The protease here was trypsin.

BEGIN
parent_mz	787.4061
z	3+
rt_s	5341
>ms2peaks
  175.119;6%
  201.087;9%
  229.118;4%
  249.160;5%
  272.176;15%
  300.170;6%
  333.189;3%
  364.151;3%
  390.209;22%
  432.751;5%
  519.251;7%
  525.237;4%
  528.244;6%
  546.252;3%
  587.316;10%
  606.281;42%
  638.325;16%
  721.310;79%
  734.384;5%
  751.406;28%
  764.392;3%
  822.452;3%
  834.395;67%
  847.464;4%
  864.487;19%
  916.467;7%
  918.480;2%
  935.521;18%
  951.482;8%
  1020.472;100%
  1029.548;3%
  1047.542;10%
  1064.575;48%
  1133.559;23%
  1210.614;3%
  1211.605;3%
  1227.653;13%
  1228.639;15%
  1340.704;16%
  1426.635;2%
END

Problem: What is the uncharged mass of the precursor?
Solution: (m/z − 1.00728) × 3 = 2359.196 Da.

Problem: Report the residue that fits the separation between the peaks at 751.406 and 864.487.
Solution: The residue mass of leucine or isoleucine (L/I) is 113.084, which matches the gap of 113.081.

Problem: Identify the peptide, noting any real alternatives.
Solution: LPQNGQLIAEYIWIDSEGGTR
Match confidence: fairly high

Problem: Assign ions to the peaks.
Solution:
y1: 175.119
y3: 333.189
y4: 390.209
y5: 519.251
y6: 606.281
y7: 721.310
y8: 834.395
y9: 1020.472
y10: 1133.559
b6: 638.325
b7: 751.406
b8: 864.487
b9: 935.521
b10: 1064.575
b11: 1227.653
b12: 1340.704
b7-NH3: 734.384
b8-NH3: 847.464
b10-NH3: 1047.542
b11-NH3: 1210.614
int. AE: 201.087
int. ID: 229.118
int. IW-CO: 272.176
int. IW: 300.170
int. AEY: 364.151
int. PQNGQ: 525.237

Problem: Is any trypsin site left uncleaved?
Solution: It has none.